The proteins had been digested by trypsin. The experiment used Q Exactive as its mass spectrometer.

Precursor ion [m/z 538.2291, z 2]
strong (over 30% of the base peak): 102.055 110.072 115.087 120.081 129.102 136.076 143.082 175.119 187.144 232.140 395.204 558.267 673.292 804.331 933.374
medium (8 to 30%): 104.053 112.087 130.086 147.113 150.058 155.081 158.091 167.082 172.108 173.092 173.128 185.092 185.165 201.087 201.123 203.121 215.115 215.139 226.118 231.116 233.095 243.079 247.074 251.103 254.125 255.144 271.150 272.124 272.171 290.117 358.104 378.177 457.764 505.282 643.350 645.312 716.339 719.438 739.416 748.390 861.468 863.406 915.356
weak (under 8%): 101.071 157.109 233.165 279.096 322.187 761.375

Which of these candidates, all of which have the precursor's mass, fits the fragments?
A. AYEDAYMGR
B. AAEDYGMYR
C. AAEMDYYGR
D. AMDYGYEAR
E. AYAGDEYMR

C. Compare the matched b and y ions: 2 for A, 5 for B, 9 for C, 1 for D and 1 for E.

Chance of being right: 0.99
Interpreted peaks:
mz,ion
102.055,imm E
104.053,imm M
112.087,imm R-NH3
115.087,a2
136.076,imm Y
143.082,b2
157.109,y1-H2O
158.091,y1-NH3
173.092,int. AE-CO
175.119,y1
201.087,int. AE
215.115,y2-NH3
232.140,y2
247.074,int. MD
251.103,int. DY-CO
272.124,b3
279.096,int. DY
378.177,y3-NH3
395.204,y3
558.267,y4
673.292,y5
804.331,y6
933.374,y7